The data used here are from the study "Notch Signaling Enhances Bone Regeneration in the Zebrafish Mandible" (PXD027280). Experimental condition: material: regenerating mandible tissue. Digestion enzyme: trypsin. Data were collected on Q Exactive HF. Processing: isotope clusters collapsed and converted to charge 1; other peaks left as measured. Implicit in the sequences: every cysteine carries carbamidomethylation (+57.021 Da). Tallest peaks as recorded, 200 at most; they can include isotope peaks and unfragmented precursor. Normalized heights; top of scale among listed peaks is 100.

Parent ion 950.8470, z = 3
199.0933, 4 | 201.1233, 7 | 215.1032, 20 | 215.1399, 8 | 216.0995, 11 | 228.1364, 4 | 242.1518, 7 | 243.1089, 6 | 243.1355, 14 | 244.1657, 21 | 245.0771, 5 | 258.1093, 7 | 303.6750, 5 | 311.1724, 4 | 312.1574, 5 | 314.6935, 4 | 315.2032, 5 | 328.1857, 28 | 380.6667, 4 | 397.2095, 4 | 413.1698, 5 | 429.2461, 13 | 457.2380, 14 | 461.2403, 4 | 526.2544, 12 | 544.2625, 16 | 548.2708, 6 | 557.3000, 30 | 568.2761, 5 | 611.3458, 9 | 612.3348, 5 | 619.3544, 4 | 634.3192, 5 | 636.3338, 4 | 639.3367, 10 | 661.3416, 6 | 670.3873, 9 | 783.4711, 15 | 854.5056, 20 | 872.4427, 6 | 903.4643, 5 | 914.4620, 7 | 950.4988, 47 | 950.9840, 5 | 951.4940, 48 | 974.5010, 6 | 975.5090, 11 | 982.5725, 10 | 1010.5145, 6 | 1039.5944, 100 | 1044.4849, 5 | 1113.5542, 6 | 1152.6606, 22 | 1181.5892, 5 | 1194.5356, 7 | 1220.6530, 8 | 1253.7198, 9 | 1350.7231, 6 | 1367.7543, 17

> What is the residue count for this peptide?
It has 26 residues.

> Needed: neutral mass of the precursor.
Result 2849.519 Da; calc: (m/z − 1.00728) × 3.

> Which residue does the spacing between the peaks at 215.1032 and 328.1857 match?
The gap comes to 113.0825. The residue that fits is leucine or isoleucine (L/I), residue mass 113.0841.

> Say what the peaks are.
244.1657 → y2 +PK
315.2032 → y3 +A
429.2461 → y4 +N
557.3000 → y5 +Q
670.3873 → y6 +I
783.4711 → y7 +L
854.5056 → y8 +A
982.5725 → y9 +Q
1039.5944 → y10 +G
1152.6606 → y11 +L
1253.7198 → y12 +T
1367.7543 → y13 +N
215.1032 → b2 +DV
328.1857 → b3 +I
457.2380 → b4 +E
544.2625 → b5 +S
872.4427 → b8 +LQS
1350.7231 → y13-NH3
526.2544 → b5-H2O
639.3367 → b6-H2O
201.1233 → internal-SL
215.1399 → internal-TL
216.0995 → internal-QS
228.1364 → internal-LN
242.1518 → internal-LQ
243.1089 → internal-QN
243.1355 → internal-IE
258.1093 → internal-QE

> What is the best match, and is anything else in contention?
DVIESLQSQLQELNTLGQALIQNAPK
Confidence in the match: 0.99

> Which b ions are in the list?
b2, b3, b4, b5 and b8.

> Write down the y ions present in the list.
y2, y3, y4, y5, y6, y7, y8, y9, y10, y11, y12 and y13.